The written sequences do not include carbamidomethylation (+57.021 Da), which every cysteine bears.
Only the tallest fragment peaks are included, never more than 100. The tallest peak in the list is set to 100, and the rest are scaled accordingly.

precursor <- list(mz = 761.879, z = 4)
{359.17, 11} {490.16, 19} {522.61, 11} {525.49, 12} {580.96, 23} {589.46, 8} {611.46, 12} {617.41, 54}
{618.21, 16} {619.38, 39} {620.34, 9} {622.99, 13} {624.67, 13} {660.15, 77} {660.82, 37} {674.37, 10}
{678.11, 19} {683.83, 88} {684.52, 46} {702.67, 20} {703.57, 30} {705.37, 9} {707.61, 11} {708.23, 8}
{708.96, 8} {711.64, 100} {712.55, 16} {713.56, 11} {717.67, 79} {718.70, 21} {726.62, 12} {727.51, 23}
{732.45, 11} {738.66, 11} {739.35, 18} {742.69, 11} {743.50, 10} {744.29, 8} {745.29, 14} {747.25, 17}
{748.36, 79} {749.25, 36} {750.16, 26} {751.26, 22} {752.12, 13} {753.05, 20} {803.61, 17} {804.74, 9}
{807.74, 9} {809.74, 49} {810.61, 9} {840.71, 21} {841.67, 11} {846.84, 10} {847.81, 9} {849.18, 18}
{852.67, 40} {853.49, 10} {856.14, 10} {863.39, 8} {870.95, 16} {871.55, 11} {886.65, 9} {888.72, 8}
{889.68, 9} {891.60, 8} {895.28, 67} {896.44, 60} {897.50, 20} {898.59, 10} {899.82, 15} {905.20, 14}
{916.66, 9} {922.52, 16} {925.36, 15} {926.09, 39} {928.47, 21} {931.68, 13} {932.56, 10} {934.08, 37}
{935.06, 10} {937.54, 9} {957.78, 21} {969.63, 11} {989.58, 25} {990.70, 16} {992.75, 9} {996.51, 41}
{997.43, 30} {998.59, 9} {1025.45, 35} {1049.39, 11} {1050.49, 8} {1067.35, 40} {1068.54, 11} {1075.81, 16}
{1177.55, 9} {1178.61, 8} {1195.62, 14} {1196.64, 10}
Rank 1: TDKVYYHHTGHIGGIK[Acetyl]QATFEEMIAR 0.90; alternatively TDK[Acetyl]VYYHHTGHIGGIKQATFEEMIAR 0.10
Chemical formula: C136H206N38O40S
Theoretical neutral mass: 3043.4974 Da
Explained intensity: 44%
Cleavages seen: 10 of 25
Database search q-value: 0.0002
Order not fixed by the main ion series: T1-I15, A25-R26
Assigned peaks (best match): y(3) +IAR = 359.17; y(4) +M = 490.16; y(5) +E = 619.38; y(6) +E = 748.36; y(7) +F = 895.28; y(8) +T = 996.51; y(9) +A = 1067.35; y(10) +Q = 1195.62; b(15)++ = 840.71; b(16)++ +K[Acetyl] = 925.36; b(16)+++ = 617.41; b(17)++ +Q = 989.58; b(17)+++ = 660.15; b(18)++ +A = 1025.45; b(19)++ +T = 1075.81; b(19)+++ = 717.67; b(21)+++ +FE = 809.74; b(22)+++ +E = 852.67; b(24)+++ +MI = 934.08; b(18)+++ or y(11)++ = 683.83; y(5) M+1 = 620.34; y(6) M+1 = 749.25; y(8) M+1 = 997.43; y(9) M+1 = 1068.54; y(10) M+1 = 1196.64

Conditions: Digestion of the proteins employed trypsin. Precursors were fragmented using CID; instrument: LTQ Orbitrap Elite. The fragment scans are low resolution (about ±0.5 m/z).